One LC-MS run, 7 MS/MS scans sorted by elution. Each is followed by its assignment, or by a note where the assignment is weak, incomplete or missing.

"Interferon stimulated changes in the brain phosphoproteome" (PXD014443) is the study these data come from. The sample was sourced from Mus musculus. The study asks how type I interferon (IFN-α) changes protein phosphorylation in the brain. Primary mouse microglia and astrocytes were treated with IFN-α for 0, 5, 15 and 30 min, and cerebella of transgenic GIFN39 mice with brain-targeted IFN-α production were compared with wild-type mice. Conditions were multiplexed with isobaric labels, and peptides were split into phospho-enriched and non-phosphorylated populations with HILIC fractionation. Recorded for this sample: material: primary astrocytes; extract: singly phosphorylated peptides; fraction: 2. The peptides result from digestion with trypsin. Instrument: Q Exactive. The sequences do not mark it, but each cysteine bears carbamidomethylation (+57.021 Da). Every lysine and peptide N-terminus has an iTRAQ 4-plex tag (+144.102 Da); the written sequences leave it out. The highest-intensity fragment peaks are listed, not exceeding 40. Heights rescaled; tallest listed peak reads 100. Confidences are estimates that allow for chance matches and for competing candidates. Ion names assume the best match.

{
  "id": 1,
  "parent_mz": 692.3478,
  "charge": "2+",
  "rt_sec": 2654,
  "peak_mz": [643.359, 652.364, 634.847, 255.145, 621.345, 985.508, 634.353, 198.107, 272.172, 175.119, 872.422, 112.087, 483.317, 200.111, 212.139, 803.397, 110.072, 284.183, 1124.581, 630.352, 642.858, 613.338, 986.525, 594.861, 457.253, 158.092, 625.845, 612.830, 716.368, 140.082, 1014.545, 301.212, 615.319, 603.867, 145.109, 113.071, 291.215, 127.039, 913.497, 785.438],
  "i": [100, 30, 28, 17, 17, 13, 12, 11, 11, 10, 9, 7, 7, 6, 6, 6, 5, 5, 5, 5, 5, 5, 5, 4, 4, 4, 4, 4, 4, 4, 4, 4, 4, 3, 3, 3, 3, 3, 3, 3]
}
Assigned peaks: {"175.119": "y1", "272.172": "y2", "615.319": "y6", "716.368": "y7", "803.397": "y8", "301.212": "b1", "158.092": "y1-NH3", "255.145": "y2-NH3", "872.422": "y9-H3PO4", "985.508": "y10-H3PO4", "483.317": "b3-H3PO4", "785.438": "b7-H3PO4", "913.497": "b8-H3PO4", "457.253": "b8-H3PO4 2+", "1014.545": "b9-H3PO4", "643.359": "p-H3PO4 2+", "112.087": "immonium R-NH3", "145.109": "whole tag"}
Sequence: RLS(ph)STGGQTPR
Match confidence: highly likely
Calculated monoisotopic mass: 1382.6789 Da; Precursor error: +1.5 ppm; Share of listed intensity explained: 55%; Bonds covered: 6 of 10; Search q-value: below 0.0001; Residues the ladder does not order: L2-S3, G6-T9

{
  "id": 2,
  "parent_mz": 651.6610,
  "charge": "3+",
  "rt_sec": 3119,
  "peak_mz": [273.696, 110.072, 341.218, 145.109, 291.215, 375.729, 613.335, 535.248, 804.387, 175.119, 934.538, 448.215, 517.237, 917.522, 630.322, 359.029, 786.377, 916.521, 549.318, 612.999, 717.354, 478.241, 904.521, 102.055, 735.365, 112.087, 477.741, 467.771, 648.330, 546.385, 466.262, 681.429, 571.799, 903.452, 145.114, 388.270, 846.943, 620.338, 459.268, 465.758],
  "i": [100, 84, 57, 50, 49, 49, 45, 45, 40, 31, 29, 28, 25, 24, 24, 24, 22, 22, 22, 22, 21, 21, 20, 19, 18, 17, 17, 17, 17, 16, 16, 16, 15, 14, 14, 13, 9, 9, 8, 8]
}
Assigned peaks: {"291.215": "y1", "681.429": "y4", "341.218": "y4 2+", "448.215": "b3", "535.248": "b4", "648.330": "b5", "735.365": "b6", "375.729": "y5-H3PO4 2+", "934.538": "y7-H3PO4", "467.771": "y7-H3PO4 2+", "517.237": "b4-H2O", "630.322": "b5-H2O", "717.354": "b6-H2O", "804.387": "b7-H2O", "903.452": "b8-H2O", "620.338": "a5", "102.055": "immonium E", "110.072": "immonium H", "112.087": "immonium R-NH3", "145.109": "whole tag"}
Sequence: SSESLSSVPSS(ph)PHRK
Match confidence: highly likely
Calculated monoisotopic mass: 1951.9608 Da; Precursor error: +0.2 ppm; Share of listed intensity explained: 57%; Bonds covered: 6 of 14; Residues the ladder does not order: S1-E3, S7-S11, P12-R14

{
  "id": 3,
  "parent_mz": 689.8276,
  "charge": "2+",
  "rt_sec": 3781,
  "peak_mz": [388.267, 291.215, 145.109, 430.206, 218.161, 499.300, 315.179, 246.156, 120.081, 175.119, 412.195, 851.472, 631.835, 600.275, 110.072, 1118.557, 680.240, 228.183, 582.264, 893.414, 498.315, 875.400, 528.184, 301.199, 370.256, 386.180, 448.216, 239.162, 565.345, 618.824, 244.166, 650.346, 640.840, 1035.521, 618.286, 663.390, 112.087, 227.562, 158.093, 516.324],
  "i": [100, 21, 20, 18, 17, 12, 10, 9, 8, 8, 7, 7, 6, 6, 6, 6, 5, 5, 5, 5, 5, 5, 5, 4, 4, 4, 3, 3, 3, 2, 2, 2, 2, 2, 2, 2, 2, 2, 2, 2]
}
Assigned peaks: {"291.215": "y1", "388.267": "y2", "516.324": "y3", "663.390": "y4", "851.472": "y6", "246.156": "b1", "528.184": "b3", "370.256": "y2-H2O", "498.315": "y3-H2O", "499.300": "y3-NH3", "1035.521": "y8-H3PO4", "315.179": "b2-H3PO4", "430.206": "b3-H3PO4", "618.286": "b5-H3PO4", "893.414": "b7-H3PO4", "218.161": "a1", "640.840": "p-H3PO4 2+", "120.081": "immonium F", "145.109": "whole tag"}
Sequence: TS(ph)DSTFQPK
Match confidence: almost certain
Calculated monoisotopic mass: 1377.6421 Da; Precursor error: -1.1 ppm; Share of listed intensity explained: 74%; Bonds covered: 6 of 8; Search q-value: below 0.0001; Residues the ladder does not order: S2-D3, S4-T5

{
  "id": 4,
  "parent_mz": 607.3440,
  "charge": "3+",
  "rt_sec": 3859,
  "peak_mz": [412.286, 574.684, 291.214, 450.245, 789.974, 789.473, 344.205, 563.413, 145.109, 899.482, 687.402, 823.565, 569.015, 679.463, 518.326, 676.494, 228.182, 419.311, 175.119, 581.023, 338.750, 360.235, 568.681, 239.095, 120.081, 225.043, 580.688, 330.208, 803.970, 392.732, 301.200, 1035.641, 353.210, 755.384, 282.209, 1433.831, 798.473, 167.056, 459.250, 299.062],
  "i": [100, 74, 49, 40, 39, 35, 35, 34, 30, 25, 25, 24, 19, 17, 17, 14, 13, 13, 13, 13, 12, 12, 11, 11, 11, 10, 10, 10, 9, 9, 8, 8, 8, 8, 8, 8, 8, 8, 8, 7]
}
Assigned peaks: {"291.214": "y1", "563.413": "y2", "282.209": "y2 2+", "676.494": "y3", "338.750": "y3 2+", "823.565": "y4", "412.286": "y4 2+", "1035.641": "y6", "518.326": "y6 2+", "687.402": "b4-H3PO4", "344.205": "b4-H3PO4 2+", "392.732": "b5-H3PO4 2+", "899.482": "b6-H3PO4", "450.245": "b6-H3PO4 2+", "574.684": "p-H3PO4 3+", "360.235": "internal KS", "120.081": "immonium F", "145.109": "whole tag"}
Sequence: S(ph)KSNPDFLKK
Match confidence: more likely than not
Could also be: SKS(ph)NPDFLKK (less likely)

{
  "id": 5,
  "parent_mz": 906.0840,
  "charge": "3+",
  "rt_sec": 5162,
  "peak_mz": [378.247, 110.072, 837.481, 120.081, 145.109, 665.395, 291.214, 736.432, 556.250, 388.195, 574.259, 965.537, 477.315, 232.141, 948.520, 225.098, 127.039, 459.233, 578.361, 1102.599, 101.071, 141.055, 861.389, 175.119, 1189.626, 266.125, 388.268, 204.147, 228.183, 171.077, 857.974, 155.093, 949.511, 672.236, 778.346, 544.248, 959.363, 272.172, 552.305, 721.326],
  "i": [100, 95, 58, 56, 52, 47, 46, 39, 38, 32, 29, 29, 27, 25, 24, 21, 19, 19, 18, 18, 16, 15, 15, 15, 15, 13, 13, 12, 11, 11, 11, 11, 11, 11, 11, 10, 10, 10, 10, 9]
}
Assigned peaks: {"291.214": "y1", "378.247": "y2", "477.315": "y3", "578.361": "y4", "665.395": "y5", "736.432": "y6", "837.481": "y7", "965.537": "y8", "1102.599": "y9", "1189.626": "y10", "232.141": "b1", "672.236": "b5", "948.520": "y8-NH3", "388.195": "b3-H3PO4", "459.233": "b4-H3PO4", "574.259": "b5-H3PO4", "721.326": "b6-H3PO4", "778.346": "b7-H3PO4", "959.363": "b8-H2O", "204.147": "a1", "225.098": "internal SH", "266.125": "internal HQ", "101.071": "immonium Q", "110.072": "immonium H", "120.081": "immonium F", "145.109": "whole tag"}
Sequence: SSS(ph)ADFGTFSTSQSHQTASTVSK
Match confidence: about even
Could also be: SS(ph)SADFGTFSTSQSHQTASTVSK (less likely)

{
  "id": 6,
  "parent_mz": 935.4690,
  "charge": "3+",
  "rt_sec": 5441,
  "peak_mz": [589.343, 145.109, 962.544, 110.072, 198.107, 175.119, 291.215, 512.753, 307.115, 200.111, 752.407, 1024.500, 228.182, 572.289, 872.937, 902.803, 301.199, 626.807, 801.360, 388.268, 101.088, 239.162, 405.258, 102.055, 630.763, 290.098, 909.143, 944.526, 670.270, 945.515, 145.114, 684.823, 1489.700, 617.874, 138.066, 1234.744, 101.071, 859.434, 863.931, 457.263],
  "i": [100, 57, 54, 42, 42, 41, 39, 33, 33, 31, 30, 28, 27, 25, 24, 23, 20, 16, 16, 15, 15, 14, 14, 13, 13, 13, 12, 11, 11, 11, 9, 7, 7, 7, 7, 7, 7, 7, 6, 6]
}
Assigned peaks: {"291.215": "y1", "405.258": "y2", "589.343": "y4", "752.407": "y5", "962.544": "y7", "1234.744": "y8", "617.874": "y8 2+", "670.270": "b4", "944.526": "y7-H2O", "945.515": "y7-NH3", "457.263": "b3-H3PO4", "572.289": "b4-H3PO4", "801.360": "b7-H3PO4", "630.763": "b12-H3PO4 2+", "872.937": "b15-H3PO4 2+", "902.803": "p-H3PO4 3+", "102.055": "immonium E", "145.109": "whole tag"}
Sequence: RS(ph)SDGGDGEGSELVKPLYPSNK
Match confidence: about even
Could also be: RSS(ph)DGGDGEGSELVKPLYPSNK (less likely)

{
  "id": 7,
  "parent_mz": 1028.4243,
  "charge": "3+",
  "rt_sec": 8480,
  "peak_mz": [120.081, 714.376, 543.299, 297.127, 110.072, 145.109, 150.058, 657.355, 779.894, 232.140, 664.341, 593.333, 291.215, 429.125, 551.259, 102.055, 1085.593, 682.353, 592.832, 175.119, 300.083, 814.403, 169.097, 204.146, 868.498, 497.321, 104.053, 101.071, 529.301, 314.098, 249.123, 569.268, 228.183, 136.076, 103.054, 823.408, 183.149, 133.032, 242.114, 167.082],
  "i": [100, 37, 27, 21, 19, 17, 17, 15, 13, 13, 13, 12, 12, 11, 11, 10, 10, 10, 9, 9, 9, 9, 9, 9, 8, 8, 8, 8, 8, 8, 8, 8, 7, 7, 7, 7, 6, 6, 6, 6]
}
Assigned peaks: {"150.058": "y1", "297.127": "y2", "232.140": "b1", "569.268": "b4", "682.353": "b5", "1085.593": "b7", "543.299": "b7 2+", "592.832": "b8 2+", "657.355": "b9 2+", "714.376": "b10 2+", "779.894": "b11 2+", "823.408": "b12 2+", "551.259": "b4-H2O", "664.341": "b5-H2O", "814.403": "b12-H2O 2+", "204.146": "a1", "101.071": "immonium Q", "102.055": "immonium E", "104.053": "immonium M", "120.081": "immonium F", "136.076": "immonium Y", "145.109": "whole tag", "593.333": "b8 2+ isotope"}
Sequence: SYSSLMKVENMSSNQDGNDS(ph)DEFM
Match confidence: about even
Could also be: SYSSLMKVENMSS(ph)NQDGNDSDEFM (less likely); SYSSLMKVENMS(ph)SNQDGNDSDEFM (less likely)